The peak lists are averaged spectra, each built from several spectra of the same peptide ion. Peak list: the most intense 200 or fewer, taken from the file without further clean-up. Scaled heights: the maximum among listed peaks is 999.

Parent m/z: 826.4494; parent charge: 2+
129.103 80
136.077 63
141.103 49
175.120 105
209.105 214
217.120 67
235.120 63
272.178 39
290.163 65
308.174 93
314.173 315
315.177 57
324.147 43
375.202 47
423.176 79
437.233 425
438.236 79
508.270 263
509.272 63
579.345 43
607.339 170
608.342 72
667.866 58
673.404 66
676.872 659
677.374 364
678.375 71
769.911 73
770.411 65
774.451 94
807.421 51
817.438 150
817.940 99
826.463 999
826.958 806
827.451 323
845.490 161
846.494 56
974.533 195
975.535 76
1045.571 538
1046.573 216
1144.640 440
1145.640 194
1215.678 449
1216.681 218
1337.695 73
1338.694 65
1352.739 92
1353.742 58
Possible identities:
- LWHAVAEATGLKAER - 99%
PTMs: none
Chemical formula: C74H118N22O21
Theoretical neutral mass: 1650.8842 Da
Explained intensity: 86%
Taxon: Escherichia coli
Order taken from the database: G10-K12, A13-E14
What each peak is: y1 at 175.120 | internal-HA at 209.105 | a2 at 272.178 | internal-HAV at 308.174 | internal-WH at 324.147 | y3 at 375.202 | b3 at 437.233 | b3 isotope at 438.236 | b4 at 508.270 | b4 isotope at 509.272 | a5 at 579.345 | b5 at 607.339 | b5 isotope at 608.342 | y13-H2O 2+ at 667.866 | y6 at 673.404 | y13 2+ at 676.872 | y13 2+ isotope at 677.374 | y14 2+ at 769.911 | y14 2+ isotope at 770.411 | y7 at 774.451 | b7 at 807.421 | p 2+ at 826.463 | p 2+ isotope at 826.958 | p 2+ 2nd isotope at 827.451 | y8 at 845.490 | y8 isotope at 846.494 | y9 at 974.533 | y9 isotope at 975.535 | y10 at 1045.571 | y10 isotope at 1046.573 | y11 at 1144.640 | y11 isotope at 1145.640 | y12 at 1215.678 | y12 isotope at 1216.681 | y13 at 1352.739 | y13 isotope at 1353.742

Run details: Species of origin: Escherichia coli. Which fragmentation method? HCD.